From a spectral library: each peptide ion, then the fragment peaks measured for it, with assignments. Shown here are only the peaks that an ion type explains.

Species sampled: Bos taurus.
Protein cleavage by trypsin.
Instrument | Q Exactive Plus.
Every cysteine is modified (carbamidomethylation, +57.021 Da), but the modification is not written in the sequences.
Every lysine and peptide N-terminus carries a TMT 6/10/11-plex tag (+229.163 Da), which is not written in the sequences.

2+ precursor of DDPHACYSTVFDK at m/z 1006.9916
```text
110.071 ... 8 = Imm-H
181.109 ... 1 = int. HA-CO
207.124 ... 3 = int. PH-CO
209.103 ... 4 = int. HA
230.170 ... 38 = cleaved tag
232.075 ... 2 = int. AC
235.118 ... 20 = int. PH
306.155 ... 4 = int. PHA
345.196 ... 17 = b1
350.145 ... 1 = int. DPH
369.135 ... 1 = int. HAC
376.275 ... 47 = y1
442.214 ... 2 = b2-H2O
460.223 ... 100 = b2
466.186 ... 3 = int. PHAC
491.302 ... 8 = y2
557.275 ... 4 = b3
629.253 ... 3 = int. PHACY
638.370 ... 15 = y3
666.340 ... 7 = a4
694.334 ... 14 = b4
716.280 ... 2 = int. PHACYS
728.859 ... 3 = y10 2+
737.436 ... 3 = y4
765.369 ... 7 = b5
777.384 ... 7 = y11 2+
838.486 ... 4 = y5
997.995 ... 4 = p-H2O 2+
998.477 ... 4 = p-NH3 2+
1175.497 ... 1 = b8
1248.608 ... 10 = y8
1258.526 ... 2 = b9-H2O
1276.542 ... 2 = b9
1319.649 ... 11 = y9
1375.615 ... 2 = b10
1456.708 ... 3 = y10
1535.751 ... 1 = y11-H2O
1553.760 ... 20 = y11
1637.706 ... 6 = b12
1668.792 ... 1 = y12
```
P(correct): 99%